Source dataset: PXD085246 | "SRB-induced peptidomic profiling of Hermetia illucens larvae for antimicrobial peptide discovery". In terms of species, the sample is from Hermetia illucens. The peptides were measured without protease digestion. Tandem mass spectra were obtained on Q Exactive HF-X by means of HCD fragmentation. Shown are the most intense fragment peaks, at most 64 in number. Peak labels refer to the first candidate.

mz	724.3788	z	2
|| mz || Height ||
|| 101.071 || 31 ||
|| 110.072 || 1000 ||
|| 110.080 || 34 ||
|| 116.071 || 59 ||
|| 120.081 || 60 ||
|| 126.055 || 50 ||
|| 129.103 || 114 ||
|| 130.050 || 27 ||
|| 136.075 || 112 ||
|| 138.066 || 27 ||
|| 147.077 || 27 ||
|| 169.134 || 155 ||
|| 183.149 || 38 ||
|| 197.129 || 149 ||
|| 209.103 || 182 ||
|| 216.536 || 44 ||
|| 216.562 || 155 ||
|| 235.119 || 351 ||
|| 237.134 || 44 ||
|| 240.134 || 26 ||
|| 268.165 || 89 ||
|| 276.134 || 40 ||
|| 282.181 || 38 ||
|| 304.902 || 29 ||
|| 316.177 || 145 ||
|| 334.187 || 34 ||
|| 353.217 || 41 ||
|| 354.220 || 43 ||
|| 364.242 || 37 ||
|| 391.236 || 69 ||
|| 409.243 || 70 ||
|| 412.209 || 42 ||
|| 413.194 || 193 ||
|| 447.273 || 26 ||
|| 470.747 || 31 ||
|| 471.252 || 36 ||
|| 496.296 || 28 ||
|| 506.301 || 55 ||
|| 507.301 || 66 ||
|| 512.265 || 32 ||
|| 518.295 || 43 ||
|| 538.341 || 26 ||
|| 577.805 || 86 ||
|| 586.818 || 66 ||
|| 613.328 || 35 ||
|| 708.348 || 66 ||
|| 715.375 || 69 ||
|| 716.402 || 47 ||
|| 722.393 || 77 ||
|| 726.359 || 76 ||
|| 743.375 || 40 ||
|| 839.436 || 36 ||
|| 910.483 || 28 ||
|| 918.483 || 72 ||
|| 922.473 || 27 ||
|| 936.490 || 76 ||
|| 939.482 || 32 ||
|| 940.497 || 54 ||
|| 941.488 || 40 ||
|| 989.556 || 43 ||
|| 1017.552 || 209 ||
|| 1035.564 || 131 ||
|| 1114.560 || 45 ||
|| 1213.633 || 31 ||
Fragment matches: 276.134 (y2), 413.194 (y3), 512.265 (y4), 722.393 (y6), 1114.560 (y10), 1213.633 (y11), 235.119 (b2), 334.187 (b3), 726.359 (b7), 412.209 (b8^2), 936.490 (b9), 1035.564 (b10), 586.818 (b11^2), 316.177 (b3-18), 708.348 (b7-18), 918.483 (b9-18), 1017.552 (b10-18), 577.805 (b11-18^2), 613.328 (b12-18^2), 715.375 (parent-18^2), 169.134 (PV-28 internal), 197.129 (PV internal), 209.103 (HA internal), 237.134 (VH internal), 268.165 (PVA internal), 282.181 (APL internal), 447.273 (PLVH internal), 110.072 (H immonium), 136.075 (Y immonium)
Candidate: HPVAYSAPLVHAW
Certainty: very high
Molecular formula: C70H98N18O16 | Calculated monoisotopic mass: 1446.7408 Da | Share of listed intensity explained: 69% | Backbone bonds with an ion: 7 of 12 | Source protein: Uncharacterized protein (HERILL_LOCUS5729, A0A7R8YRH1) | Protein positions: 147-159 | Organism: Hermetia illucens | Observed mass: 1446.743 Da